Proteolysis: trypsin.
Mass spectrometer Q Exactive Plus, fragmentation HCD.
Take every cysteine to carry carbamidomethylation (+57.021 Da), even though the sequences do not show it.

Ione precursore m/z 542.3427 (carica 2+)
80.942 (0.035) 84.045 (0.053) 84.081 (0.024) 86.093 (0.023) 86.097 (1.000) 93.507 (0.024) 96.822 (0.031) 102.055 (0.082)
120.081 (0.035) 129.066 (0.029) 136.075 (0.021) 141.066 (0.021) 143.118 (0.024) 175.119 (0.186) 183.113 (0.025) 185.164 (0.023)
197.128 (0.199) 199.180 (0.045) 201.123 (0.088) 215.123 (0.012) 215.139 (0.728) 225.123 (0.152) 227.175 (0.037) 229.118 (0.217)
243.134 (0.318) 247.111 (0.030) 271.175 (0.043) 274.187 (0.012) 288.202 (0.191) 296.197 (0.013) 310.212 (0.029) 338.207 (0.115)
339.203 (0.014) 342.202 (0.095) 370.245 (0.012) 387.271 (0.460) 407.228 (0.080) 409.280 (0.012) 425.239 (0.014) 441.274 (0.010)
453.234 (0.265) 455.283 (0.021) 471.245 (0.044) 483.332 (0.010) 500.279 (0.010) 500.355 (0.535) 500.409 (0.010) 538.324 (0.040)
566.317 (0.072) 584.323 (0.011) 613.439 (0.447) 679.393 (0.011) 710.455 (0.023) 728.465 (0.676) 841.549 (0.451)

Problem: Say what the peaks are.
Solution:
84.045,E-H2O immonium
86.097,L/I immonium
102.055,a1
175.119,y1
199.180,int. LL-CO
201.123,int. LD-CO
215.139,a2
225.123,b2-H2O
227.175,int. LL
229.118,int. LD
243.134,b2
271.175,y2-NH3
288.202,y2
338.207,b3-H2O
342.202,int. LLD
370.245,y3-NH3
387.271,y3
453.234,b4-H2O
455.283,int. LLDL
471.245,b4
483.332,y4-NH3
500.355,y4
566.317,b5-H2O
584.323,b5
613.439,y5
710.455,y6-H2O
728.465,y6
841.549,y7

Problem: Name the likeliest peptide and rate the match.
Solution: ELLDLLVLR, almost certain, 99%

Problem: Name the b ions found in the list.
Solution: b2, b4 and b5.

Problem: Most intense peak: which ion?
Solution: The peak at m/z 86.097 is assigned to L/I immonium, which represents the immonium ion of leucine or isoleucine.

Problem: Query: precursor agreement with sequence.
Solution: Error +0.8 ppm vs. calculated m/z 542.3422.